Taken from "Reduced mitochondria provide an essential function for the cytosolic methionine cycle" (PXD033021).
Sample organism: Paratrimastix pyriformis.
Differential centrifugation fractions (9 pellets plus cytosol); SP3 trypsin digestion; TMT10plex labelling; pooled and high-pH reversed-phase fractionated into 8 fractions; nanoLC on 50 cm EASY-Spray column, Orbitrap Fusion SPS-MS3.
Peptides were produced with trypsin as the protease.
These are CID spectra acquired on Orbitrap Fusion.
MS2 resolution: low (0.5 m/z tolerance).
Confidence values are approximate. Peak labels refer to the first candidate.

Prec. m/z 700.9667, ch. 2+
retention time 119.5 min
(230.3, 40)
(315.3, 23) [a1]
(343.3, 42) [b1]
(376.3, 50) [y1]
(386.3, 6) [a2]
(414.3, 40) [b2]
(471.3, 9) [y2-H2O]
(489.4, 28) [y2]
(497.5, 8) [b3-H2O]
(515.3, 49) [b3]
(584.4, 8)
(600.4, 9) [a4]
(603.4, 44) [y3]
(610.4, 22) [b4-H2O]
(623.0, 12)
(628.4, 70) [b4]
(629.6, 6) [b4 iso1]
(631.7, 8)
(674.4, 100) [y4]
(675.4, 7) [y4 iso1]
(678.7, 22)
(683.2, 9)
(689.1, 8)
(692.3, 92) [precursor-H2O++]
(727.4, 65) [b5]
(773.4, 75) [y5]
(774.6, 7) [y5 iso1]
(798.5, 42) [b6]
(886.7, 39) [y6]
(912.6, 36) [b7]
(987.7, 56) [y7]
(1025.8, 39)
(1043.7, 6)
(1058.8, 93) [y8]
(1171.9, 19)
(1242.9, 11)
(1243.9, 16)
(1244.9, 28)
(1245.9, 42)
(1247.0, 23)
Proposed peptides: {"(tmt)-IATLVANIK(tmt)": "99%"}
Molecular formula: C59[13C]8H119N13[15N]2O16; Calculated monoisotopic mass: 1399.9168 Da; Organism: Paratrimastix pyriformis; Residues the ladder does not order: none